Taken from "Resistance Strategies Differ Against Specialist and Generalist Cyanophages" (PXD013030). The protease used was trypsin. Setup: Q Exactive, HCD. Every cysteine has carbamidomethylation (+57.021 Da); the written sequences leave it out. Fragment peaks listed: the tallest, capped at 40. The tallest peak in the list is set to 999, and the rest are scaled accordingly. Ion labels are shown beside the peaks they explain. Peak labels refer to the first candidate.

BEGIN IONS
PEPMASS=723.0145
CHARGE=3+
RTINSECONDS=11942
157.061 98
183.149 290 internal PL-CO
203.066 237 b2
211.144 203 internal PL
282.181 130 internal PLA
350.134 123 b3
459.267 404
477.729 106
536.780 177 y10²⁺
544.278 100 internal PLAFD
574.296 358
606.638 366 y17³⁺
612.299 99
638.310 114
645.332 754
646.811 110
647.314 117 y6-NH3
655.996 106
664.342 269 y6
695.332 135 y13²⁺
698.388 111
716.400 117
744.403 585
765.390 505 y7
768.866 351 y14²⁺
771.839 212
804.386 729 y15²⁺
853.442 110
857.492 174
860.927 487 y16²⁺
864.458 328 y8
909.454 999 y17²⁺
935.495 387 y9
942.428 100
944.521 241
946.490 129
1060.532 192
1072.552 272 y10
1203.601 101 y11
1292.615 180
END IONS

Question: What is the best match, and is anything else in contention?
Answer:
- SDFPLAFDAMHAVTGPYATR 0.99